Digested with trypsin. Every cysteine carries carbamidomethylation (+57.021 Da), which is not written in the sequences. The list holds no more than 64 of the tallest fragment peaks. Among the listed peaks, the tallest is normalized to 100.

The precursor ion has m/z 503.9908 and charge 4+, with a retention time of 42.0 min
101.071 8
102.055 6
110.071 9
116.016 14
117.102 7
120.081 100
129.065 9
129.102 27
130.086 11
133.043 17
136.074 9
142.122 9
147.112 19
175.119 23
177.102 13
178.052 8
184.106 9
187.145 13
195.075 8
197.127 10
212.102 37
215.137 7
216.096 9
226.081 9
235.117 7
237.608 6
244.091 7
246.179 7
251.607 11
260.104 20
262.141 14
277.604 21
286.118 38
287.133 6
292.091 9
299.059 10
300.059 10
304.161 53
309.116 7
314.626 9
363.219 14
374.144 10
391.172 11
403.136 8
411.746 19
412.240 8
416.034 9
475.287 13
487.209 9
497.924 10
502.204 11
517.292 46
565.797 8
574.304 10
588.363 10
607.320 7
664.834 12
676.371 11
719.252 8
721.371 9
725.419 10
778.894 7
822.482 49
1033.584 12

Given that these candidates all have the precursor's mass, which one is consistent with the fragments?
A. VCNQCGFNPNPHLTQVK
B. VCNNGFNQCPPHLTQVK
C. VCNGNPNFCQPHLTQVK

(A)
Matches (b and y ions) = 16 for A, 10 for B and 10 for C.

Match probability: 0.99
Peaks accounted for: 120.081 is immonium F, 822.482 is y(7)+, 517.292 is y(9)++, 212.102 is internal-NP, 129.102 is y(1)-H2O+, 260.104 is b(2)+, 411.746 is y(7)++, 147.112 is y(1)+, 133.043 is immonium C(cam), 363.219 is y(6)++, 475.287 is y(4)+, 187.145 is internal-LT-CO, 1033.584 is y(9)+, 130.086 is y(1)-NH3+, 676.371 is y(12)++, 502.204 is b(4)+, 574.304 is y(10)++, 197.127 is internal-LT-H2O, 725.419 is y(6)+, 588.363 is y(5)+, 374.144 is b(3)+, 184.106 is internal-NP-CO, 110.071 is immonium H, 565.797 is y(10)-NH3++, 403.136 is internal-CNQ, 101.071 is immonium Q, 412.240 is y(7)++ isotope, 719.252 is b(6)+, 246.179 is y(2)+, 215.137 is internal-LT, 235.117 is internal-PH